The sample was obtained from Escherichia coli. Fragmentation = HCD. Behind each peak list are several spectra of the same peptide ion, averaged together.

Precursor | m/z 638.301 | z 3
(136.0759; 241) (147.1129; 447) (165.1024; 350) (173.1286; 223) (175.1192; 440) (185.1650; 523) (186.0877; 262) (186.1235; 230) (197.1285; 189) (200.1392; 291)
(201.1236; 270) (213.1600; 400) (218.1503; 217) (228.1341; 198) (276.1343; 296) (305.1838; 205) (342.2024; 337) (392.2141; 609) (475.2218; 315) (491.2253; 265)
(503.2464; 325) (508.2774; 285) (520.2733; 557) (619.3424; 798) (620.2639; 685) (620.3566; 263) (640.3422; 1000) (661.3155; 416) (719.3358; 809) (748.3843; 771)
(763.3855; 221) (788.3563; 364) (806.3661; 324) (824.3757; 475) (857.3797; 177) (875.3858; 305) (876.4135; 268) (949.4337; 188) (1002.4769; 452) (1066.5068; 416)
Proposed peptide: Q[-17.0265]IEHEVSSSGQEVQSSAK, 99%
Chemical formula: C78H125N23O33; Cleavages seen: 11 of 17; Residues the ladder does not order: Q1-H4, S8-Q11
Assignments: 719.3358 = b6; 619.3424 = y6; 748.3843 = y7; 620.2639 = b5; 392.2141 = y4; 520.2733 = y5; 1002.4769 = y10-H2O; 147.1129 = y1; 788.3563 = b7-H2O; 503.2464 = y5-NH3; 806.3661 = b7; 875.3858 = b8-H2O; 200.1392 = y2-H2O; 201.1236 = y2-NH3; 491.2253 = b4; 620.3566 = y6 M+1; 186.0877 = internal GQ; 218.1503 = y2; 305.1838 = y3; 228.1341 = internal VQ; 197.1285 = a2